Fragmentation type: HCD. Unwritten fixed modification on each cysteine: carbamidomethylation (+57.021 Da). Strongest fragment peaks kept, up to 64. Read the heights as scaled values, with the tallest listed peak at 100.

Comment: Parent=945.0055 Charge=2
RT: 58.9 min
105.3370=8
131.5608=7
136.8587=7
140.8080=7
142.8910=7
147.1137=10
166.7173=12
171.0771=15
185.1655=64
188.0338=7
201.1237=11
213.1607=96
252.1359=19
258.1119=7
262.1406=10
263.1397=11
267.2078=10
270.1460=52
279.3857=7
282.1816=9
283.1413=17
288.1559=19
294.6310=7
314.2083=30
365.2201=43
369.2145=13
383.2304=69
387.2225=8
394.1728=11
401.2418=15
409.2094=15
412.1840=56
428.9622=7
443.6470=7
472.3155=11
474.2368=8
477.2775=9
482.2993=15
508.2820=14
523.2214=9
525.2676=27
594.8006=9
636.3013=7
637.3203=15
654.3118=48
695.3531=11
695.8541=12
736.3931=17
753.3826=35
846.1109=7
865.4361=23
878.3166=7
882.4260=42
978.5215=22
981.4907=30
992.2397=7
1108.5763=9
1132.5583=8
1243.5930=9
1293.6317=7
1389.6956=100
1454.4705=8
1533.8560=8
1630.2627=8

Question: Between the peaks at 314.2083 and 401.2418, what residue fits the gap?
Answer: Gap: 87.0335 | Match: serine (S) | Residue mass: 87.0320

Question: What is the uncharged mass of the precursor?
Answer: That works out to 1887.996 Da: (m/z − 1.00728) × 2.

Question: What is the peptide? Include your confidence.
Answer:
* IVTSVPGQELEVEVFDK, probability 0.99

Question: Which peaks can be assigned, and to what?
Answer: 1389.6956 [y12], 213.1607 [b2], 383.2304 [b4-H2O], 185.1655 [a2], 412.1840 [int. PGQE], 270.1460 [int. VTS-H2O], 654.3118 [int. PGQELE], 314.2083 [b3], 525.2676 [int. PGQEL], 865.4361 [y7], 978.5215 [y8], 288.1559 [int. VTS], 283.1413 [int. PGQ], 736.3931 [y6], 482.2993 [b5-H2O], 401.2418 [b4], 409.2094 [y3], 637.3203 [y5], 508.2820 [y4], 695.8541 [y12^2 isotope], 695.3531 [y12^2], 201.1237 [int. VT], 147.1137 [y1], 262.1406 [y2], 258.1119 [int. QE]

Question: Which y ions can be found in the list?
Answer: y1, y2, y3, y4, y5, y6, y7, y8 and y12.

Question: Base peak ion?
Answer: m/z 1389.6956 is y12: the last 12 residues (PGQELEVEVFDK), charge 1+.

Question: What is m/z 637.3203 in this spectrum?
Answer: Peak at m/z 637.3203, assigned y5: the last 5 residues (EVFDK), charge 1+.

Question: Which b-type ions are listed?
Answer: b2, b3 and b4.